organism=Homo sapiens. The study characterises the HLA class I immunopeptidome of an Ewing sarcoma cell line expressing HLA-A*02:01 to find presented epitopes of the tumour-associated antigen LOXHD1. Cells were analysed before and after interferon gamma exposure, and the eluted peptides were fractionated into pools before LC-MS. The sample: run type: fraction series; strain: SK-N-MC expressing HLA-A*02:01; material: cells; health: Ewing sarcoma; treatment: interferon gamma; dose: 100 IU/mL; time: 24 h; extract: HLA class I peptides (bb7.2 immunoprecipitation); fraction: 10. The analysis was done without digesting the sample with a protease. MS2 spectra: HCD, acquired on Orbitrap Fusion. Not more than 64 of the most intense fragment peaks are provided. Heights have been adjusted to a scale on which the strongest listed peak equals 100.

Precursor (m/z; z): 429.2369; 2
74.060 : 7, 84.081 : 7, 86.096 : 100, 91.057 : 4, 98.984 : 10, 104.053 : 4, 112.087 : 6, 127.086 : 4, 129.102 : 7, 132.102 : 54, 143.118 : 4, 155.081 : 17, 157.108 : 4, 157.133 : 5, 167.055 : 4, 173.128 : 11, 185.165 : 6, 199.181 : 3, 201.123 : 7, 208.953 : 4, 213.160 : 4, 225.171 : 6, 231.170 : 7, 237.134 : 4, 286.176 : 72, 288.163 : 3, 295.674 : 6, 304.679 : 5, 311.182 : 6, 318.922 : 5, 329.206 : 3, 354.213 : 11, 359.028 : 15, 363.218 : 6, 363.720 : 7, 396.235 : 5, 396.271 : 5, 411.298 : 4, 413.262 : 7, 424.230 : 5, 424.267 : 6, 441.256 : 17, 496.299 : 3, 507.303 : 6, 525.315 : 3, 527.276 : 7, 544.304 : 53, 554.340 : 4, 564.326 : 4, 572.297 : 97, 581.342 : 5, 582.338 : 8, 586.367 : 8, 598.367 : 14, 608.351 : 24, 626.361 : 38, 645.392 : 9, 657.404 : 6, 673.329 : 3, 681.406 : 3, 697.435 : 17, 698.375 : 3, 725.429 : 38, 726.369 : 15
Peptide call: RLGGGMPGL
P(correct): 0.90
Molecular formula: C36H64N12O10S
Error: +0.4 ppm
Explained intensity: 54%
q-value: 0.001
Organism: Homo sapiens
Measured neutral mass: 856.459 Da
Stretches of unproven order: R1-G5, P7-G8
Peak labels:
74.060 : 7 ?, 84.081 : 7 ?, 86.096 : 100 imm(L/I), 91.057 : 4 ?, 98.984 : 10 ?, 104.053 : 4 imm(M), 112.087 : 6 imm(R-NH3), 127.086 : 4 PG-CO internal, 129.102 : 7 ?, 132.102 : 54 y1, 143.118 : 4 ?, 155.081 : 17 PG internal, 157.108 : 4 ?, 157.133 : 5 ?, 167.055 : 4 ?, 173.128 : 11 ?, 185.165 : 6 ?, 199.181 : 3 ?, 201.123 : 7 ?, 208.953 : 4 ?, 213.160 : 4 ?, 225.171 : 6 ?, 231.170 : 7 ?, 237.134 : 4 ?, 286.176 : 72 y3, 288.163 : 3 ?, 295.674 : 6 ?, 304.679 : 5 ?, 311.182 : 6 ?, 318.922 : 5 ?, 329.206 : 3 ?, 354.213 : 11 ?, 359.028 : 15 ?, 363.218 : 6 ?, 363.720 : 7 ?, 396.235 : 5 ?, 396.271 : 5 ?, 411.298 : 4 ?, 413.262 : 7 a5, 424.230 : 5 b5-NH3, 424.267 : 6 ?, 441.256 : 17 b5, 496.299 : 3 ?, 507.303 : 6 ?, 525.315 : 3 ?, 527.276 : 7 ?, 544.304 : 53 a6, 554.340 : 4 ?, 564.326 : 4 ?, 572.297 : 97 b6, 581.342 : 5 ?, 582.338 : 8 ?, 586.367 : 8 ?, 598.367 : 14 ?, 608.351 : 24 ?, 626.361 : 38 ?, 645.392 : 9 ?, 657.404 : 6 ?, 673.329 : 3 ?, 681.406 : 3 ?, 697.435 : 17 ?, 698.375 : 3 a8, 725.429 : 38 ?, 726.369 : 15 b8